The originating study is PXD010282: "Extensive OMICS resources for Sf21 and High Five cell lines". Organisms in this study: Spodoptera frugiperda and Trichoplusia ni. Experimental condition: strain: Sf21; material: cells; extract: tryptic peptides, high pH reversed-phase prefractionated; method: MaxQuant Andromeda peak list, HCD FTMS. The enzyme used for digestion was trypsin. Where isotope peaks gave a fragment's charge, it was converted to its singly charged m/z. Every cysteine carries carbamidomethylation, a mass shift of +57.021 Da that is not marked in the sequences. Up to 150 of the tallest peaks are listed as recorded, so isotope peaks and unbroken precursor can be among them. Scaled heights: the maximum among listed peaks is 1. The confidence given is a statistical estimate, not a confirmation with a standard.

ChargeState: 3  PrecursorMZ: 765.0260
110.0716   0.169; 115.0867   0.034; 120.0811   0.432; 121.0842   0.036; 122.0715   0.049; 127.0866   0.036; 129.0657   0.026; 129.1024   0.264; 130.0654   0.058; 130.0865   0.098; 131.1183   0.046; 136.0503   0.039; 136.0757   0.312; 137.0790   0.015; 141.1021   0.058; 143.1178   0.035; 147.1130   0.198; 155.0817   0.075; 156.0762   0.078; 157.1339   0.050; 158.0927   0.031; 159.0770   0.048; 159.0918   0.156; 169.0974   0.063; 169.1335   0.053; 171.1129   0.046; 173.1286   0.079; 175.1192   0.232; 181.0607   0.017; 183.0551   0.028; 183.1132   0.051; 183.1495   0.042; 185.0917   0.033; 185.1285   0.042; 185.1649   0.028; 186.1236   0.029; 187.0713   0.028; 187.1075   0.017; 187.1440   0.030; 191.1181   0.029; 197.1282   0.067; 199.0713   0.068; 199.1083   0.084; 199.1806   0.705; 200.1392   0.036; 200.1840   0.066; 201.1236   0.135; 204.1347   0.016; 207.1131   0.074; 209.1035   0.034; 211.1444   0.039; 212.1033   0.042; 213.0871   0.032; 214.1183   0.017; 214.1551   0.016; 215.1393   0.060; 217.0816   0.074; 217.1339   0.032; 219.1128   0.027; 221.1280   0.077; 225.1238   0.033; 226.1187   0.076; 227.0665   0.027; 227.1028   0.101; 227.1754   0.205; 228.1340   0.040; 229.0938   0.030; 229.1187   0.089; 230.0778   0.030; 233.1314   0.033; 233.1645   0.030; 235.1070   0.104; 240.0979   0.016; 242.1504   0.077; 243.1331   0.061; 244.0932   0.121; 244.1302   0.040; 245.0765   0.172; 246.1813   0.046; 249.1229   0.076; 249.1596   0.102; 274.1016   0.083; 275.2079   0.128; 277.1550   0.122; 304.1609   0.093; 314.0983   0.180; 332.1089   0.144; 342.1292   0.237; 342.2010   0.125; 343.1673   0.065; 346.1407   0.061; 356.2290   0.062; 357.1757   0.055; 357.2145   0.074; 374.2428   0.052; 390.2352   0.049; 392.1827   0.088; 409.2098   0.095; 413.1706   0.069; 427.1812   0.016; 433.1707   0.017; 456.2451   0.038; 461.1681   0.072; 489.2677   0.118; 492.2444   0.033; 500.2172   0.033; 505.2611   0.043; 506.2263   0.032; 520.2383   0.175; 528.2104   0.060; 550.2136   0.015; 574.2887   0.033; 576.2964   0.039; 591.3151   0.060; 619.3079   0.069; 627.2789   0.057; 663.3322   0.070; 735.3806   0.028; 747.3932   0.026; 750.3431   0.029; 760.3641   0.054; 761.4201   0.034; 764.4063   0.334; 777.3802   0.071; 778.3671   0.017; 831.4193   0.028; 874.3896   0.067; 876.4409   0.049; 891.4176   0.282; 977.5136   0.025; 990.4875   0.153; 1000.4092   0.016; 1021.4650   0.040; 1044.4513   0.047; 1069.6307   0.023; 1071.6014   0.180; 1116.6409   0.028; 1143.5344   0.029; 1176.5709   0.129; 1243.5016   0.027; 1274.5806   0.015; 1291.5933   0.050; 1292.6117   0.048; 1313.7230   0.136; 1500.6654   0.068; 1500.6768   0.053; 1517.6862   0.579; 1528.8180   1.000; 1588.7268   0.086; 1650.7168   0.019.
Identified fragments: y1+ at 147.1130 | y2+ at 275.2079 | y3+ at 390.2352 | y4+ at 505.2611 | y5+ at 576.2964 | y6+ at 663.3322 | y7+ at 777.3802 | y8+ at 891.4176 | y9+ at 990.4875 | y10+ at 1176.5709 | y11+ at 1291.5933 | y13+ at 1517.6862 | y14+ at 1588.7268 | b2+ at 227.1754 | b3+ at 342.2010 | y1-H2O+ at 129.1024 | y1-NH3+ at 130.0865 | y3-NH3++ at 187.1075 | y4-H2O++ at 244.1302 | y8-NH3+ at 874.3896 | y13-NH3+ at 1500.6654 | y13-H2O++ at 750.3431 | a2+ at 199.1806 | int. SAD at 274.1016 | int. DES-H2O at 314.0983 | int. DES at 332.1089 | int. PED at 342.1292 | int. APED at 413.1706 | int. PEDW at 528.2104 | int. PEDWV at 627.2789 | imm F at 120.0811 | imm W at 159.0918 | imm F isotope at 121.0842 | a2+ isotope at 200.1840
Best match: LLDESFAPEDWVNNSADDKK
Probability: 0.99
Modifications: none
Formula: C100H149N25O37
Theoretical neutral mass: 2292.0546 Da
Precursor error: +0.7 ppm
Share of listed intensity explained: 39%
Bonds covered: 15 of 19
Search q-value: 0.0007
Stretches of unproven order: E4-F6, P8-E9